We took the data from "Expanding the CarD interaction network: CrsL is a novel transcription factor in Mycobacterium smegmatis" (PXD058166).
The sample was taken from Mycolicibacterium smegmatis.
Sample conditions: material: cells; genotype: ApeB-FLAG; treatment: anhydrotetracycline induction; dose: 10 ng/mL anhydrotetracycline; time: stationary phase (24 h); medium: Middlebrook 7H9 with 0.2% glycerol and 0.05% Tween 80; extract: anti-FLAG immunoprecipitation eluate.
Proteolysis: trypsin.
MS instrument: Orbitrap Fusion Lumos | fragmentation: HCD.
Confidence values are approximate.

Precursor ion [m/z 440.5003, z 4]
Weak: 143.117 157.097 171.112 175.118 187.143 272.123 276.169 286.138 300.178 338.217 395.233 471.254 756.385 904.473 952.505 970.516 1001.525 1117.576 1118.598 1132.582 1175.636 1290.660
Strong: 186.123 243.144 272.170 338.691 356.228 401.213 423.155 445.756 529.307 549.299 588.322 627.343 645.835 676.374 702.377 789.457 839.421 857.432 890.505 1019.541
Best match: LGGKIDGVETIFKEPR
Confidence: 99%
Chemical formula: C79H131N21O24 | Monoisotopic mass: 1757.9676 Da | Bonds covered: 13 of 15 | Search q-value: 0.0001 | Observed mass: 1757.972 Da
Peak labels: 143.117: a2 | 157.097: int(GV) | 171.112: b2 | 175.118: y1 | 186.123: int(GK) | 243.144: int(GGK) | 272.123: int(DGV) | 272.170: y2 | 276.169: int(FK) | 286.138: int(IDG) | 338.217: b4-H2O | 338.691: y5^2 | 356.228: b4 | 395.233: y6^2 | 401.213: y3 | 445.756: y7^2 | 529.307: y4 | 549.299: y15^3 | 588.322: y10^2 | 645.835: y11^2 | 676.374: y5 | 702.377: y12^2 | 789.457: y6 | 890.505: y7 | 952.505: b10-H2O | 970.516: b10 | 1019.541: y8 | 1175.636: y10 | 1290.660: y11